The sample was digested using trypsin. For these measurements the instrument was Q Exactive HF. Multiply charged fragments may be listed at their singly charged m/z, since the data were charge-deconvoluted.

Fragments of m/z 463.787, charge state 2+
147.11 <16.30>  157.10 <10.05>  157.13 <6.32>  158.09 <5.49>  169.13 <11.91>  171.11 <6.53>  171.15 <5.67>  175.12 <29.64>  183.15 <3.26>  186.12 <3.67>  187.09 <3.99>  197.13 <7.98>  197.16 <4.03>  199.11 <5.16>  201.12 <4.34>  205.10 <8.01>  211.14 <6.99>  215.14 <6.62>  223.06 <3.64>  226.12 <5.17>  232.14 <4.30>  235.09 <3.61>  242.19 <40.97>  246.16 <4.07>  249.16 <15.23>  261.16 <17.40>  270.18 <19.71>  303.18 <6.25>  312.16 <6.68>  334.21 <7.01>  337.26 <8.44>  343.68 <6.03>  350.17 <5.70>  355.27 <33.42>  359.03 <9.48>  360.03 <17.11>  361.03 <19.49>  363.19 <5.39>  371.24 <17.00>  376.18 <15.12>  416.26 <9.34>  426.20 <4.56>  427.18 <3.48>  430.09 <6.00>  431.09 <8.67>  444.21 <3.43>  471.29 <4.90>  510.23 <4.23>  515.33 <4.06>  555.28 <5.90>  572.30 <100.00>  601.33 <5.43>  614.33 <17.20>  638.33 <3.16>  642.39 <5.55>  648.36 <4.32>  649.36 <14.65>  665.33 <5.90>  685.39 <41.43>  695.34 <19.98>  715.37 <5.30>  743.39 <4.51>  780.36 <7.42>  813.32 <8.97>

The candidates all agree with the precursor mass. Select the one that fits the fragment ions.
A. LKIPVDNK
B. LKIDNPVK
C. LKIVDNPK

A, namely LKIPVDNK.

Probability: 99%
Fragment annotation: 147.11 y1+; 242.19 b2+; 261.16 y2+; 312.16 PVD internal; 337.26 b3-H2O+; 355.27 b3+; 376.18 y3+; 426.20 PVDN internal; 555.28 y5-NH3+; 572.30 y5+; 685.39 y6+